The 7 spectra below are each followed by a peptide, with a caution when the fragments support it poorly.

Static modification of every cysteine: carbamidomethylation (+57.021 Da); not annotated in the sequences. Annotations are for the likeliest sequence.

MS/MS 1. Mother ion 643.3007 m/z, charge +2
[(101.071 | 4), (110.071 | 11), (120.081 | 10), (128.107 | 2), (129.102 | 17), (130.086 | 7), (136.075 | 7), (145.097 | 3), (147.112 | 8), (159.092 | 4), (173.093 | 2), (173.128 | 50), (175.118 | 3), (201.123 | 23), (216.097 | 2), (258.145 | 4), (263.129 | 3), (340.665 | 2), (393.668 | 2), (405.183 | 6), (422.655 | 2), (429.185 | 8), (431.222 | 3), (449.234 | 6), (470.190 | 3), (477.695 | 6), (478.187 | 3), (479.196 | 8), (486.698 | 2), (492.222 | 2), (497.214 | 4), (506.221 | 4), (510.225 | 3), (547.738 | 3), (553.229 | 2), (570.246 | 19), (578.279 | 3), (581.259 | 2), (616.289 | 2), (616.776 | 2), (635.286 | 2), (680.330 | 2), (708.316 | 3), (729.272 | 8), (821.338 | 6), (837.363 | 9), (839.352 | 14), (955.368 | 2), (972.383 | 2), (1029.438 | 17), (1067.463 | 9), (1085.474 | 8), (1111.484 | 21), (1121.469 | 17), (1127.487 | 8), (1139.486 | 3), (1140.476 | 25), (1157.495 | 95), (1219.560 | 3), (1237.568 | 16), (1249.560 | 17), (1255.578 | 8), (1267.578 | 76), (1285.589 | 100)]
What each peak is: nothing assigned
Ranked matches: unassigned

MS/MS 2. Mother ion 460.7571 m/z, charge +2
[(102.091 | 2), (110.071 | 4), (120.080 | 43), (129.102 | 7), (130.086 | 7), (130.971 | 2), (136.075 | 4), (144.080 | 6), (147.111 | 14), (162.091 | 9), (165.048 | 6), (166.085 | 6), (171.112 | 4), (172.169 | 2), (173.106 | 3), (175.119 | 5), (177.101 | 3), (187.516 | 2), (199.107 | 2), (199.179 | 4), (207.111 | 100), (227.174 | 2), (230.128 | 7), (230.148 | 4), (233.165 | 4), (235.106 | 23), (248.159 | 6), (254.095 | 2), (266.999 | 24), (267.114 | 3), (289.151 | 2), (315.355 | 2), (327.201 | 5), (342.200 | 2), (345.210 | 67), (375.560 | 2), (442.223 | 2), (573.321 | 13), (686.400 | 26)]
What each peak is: {"147.111": "y1 +K", "248.159": "y2 +T", "345.210": "y3 +P", "573.321": "y5 +ID", "686.400": "y6 +L", "235.106": "b2 +SF", "129.102": "y1-H2O", "130.086": "y1-NH3", "230.148": "y2-H2O", "327.201": "y3-H2O", "442.223": "y4-H2O", "207.111": "a2", "171.112": "internal PT-CO", "199.107": "internal PT", "199.179": "internal LI-CO", "227.174": "internal LI", "342.200": "internal LID", "120.080": "immonium F"}
Ranked matches:
  SFLIDPTK (fairly confident, 85%)
Monoisotopic mass: 919.5015 Da
Explained intensity: 77%
Backbone bonds with an ion: 5 of 7
Source protein: FACT complex subunit (DASC09_006630, A0AAV5QF15)
Residues: 288-295

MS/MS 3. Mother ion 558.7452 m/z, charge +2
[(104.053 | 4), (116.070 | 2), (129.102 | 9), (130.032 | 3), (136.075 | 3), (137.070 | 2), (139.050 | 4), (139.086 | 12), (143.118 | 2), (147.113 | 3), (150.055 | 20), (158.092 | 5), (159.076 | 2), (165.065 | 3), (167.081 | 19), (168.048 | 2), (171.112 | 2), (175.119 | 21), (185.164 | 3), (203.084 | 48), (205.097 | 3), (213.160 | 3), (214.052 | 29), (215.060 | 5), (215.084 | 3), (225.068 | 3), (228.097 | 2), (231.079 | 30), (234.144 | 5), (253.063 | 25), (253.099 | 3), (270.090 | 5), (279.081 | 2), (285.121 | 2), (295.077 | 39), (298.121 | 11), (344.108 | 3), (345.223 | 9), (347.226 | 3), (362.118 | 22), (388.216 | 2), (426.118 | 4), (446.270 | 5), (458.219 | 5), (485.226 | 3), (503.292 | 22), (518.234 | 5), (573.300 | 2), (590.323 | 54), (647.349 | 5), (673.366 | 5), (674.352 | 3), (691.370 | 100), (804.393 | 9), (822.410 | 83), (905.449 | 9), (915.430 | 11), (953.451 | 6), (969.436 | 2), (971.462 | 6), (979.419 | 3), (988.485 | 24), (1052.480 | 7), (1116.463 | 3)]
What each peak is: nothing assigned
Ranked matches: unknown

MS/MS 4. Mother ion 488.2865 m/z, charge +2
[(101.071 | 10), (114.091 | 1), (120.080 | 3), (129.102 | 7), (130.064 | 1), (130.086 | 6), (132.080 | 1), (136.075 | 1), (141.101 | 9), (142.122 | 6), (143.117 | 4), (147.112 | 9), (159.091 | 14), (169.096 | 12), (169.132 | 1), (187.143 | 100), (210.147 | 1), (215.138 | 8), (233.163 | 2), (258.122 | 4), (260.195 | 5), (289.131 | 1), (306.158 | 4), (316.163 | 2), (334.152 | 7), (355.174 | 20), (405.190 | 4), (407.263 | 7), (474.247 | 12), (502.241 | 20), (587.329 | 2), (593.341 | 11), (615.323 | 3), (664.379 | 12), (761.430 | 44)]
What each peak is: {"147.112": "y1 +K", "260.195": "y2 +I", "407.263": "y3 +F", "593.341": "y4 +W", "664.379": "y5 +A", "761.430": "y6 +P", "215.138": "b2 +TI", "129.102": "y1-H2O", "130.086": "y1-NH3", "187.143": "a2", "141.101": "internal PA-CO", "169.096": "internal PA", "258.122": "internal AW", "306.158": "internal WF-CO", "334.152": "internal WF", "355.174": "internal PAW", "405.190": "internal AWF", "502.241": "internal PAWF", "615.323": "internal PAWFI", "120.080": "immonium F", "159.091": "immonium W"}
Ranked matches:
  TIPAWFIK (fairly confident, 95%)
Monoisotopic mass: 974.5589 Da
Explained intensity: 87%
Backbone bonds with an ion: 6 of 7
Source protein: Isoleucine--tRNA ligase, cytoplasmic (DASC09_033390, A0AAV5QNI8)
Residues: 414-421

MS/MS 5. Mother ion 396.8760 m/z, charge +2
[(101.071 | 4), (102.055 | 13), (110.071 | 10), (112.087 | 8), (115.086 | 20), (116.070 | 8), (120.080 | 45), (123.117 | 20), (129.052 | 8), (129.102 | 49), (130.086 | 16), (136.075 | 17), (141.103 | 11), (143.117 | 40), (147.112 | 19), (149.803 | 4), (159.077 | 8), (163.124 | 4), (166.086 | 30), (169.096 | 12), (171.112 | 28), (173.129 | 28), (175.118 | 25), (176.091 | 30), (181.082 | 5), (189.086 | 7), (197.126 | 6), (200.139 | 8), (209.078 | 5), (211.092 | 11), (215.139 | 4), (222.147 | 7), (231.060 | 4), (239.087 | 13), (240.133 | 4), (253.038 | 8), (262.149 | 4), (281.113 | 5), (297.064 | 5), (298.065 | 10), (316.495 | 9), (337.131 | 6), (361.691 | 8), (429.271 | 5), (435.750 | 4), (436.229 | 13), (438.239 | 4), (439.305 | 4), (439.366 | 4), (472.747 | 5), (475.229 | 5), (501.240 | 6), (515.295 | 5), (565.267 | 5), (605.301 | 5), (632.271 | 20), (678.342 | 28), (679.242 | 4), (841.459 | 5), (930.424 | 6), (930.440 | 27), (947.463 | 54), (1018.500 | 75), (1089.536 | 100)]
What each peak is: nothing assigned
Ranked matches: not identified

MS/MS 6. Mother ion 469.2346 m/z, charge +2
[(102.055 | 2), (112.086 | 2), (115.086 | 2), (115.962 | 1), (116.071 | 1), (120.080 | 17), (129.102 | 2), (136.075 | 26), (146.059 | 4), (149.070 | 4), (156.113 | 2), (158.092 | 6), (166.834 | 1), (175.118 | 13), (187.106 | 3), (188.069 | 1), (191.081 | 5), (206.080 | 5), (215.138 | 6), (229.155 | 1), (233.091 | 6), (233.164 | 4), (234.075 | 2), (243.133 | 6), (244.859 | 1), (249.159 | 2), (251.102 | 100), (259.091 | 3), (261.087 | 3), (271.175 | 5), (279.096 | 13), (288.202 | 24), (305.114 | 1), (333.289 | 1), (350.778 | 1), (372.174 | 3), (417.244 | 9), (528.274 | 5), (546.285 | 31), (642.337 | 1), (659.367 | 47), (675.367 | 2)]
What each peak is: {"175.118": "y1 +R", "288.202": "y2 +L", "417.244": "y3 +E", "546.285": "y4 +E", "659.367": "y5 +L", "279.096": "b2 +DY", "158.092": "y1-NH3", "271.175": "y2-NH3", "528.274": "y4-H2O", "642.337": "y5-NH3", "261.087": "b2-H2O", "251.102": "a2", "215.138": "internal LE-CO", "243.133": "internal LE", "259.091": "internal EE", "372.174": "internal LEE", "102.055": "immonium E", "112.086": "immonium R-NH3", "136.075": "immonium Y"}
Ranked matches:
  DYLEELR (fairly confident, 90%)
Monoisotopic mass: 936.4553 Da
Explained intensity: 82%
Backbone bonds with an ion: 5 of 6
Source protein: Septin (DASC09_051710, A0AAV5QTF7)
Residues: 332-338

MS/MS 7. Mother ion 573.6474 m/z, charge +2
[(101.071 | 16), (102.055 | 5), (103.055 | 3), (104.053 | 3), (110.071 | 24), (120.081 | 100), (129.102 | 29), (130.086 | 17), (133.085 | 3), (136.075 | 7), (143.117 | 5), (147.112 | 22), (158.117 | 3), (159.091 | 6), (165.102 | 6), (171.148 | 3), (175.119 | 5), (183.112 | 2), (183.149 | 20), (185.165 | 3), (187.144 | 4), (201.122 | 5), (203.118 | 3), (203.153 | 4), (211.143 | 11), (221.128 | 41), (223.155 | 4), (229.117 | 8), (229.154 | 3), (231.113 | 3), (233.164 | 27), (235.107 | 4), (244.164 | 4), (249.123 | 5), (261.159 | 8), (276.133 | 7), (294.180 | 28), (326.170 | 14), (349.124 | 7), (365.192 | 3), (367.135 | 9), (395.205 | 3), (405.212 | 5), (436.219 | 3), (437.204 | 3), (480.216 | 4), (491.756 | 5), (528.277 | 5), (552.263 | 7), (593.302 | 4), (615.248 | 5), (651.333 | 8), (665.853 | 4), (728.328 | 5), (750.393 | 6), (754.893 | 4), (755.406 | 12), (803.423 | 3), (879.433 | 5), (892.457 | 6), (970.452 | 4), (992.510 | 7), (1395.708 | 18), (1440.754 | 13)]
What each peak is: nothing assigned
Ranked matches: no peptide assigned

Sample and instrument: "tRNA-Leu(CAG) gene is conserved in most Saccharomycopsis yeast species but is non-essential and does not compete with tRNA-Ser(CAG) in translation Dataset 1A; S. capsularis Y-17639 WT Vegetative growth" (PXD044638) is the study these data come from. The sample material stems from Saccharomycopsis capsularis. The study tests whether the conserved tRNA-Leu(CAG) gene in Saccharomycopsis yeasts leads to leucine translation of CUG codons, which are normally read as serine. This dataset holds proteomics of wild-type S. capsularis grown vegetatively on YPD agar, measured as whole cell lysates or pseudo-fractions. The protease here was trypsin. Instrument for these spectra: Q Exactive. Fragment m/z values are singly charged equivalents where a charge could be assigned, and as recorded otherwise.